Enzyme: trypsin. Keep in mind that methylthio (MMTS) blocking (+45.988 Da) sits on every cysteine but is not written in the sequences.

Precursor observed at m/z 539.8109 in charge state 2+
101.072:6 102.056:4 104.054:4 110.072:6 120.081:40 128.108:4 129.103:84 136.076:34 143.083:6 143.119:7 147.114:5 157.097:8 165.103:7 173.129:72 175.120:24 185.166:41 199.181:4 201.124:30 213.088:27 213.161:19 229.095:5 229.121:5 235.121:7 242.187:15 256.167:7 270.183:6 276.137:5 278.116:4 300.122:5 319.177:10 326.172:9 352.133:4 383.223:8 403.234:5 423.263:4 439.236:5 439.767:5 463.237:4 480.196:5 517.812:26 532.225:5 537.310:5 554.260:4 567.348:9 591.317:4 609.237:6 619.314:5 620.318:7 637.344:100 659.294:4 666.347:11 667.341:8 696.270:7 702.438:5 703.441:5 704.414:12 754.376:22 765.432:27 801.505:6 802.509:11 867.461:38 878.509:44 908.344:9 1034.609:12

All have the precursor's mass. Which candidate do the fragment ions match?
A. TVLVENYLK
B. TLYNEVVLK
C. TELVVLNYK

Choice A (TVLVENYLK). Ion matches (b and y): 6 for A, 1 for B and 2 for C.

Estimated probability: 99%
Ions assigned:
m/z 102.056: immonium E
m/z 129.103: y1-H2O
m/z 136.076: immonium Y
m/z 147.114: y1
m/z 173.129: a2
m/z 201.124: b2
m/z 242.187: y2-H2O
m/z 423.263: y3
m/z 537.310: y4
m/z 666.347: y5
m/z 765.432: y6
m/z 878.509: y7
Likely also present: FGM(+15.99)QESPDLVGVLKPHIDR/4 at m/z 539.28, with y1 175.120, b3 352.133, y3 403.234, b4 480.196, b5 609.237, y5 637.344, b6 696.270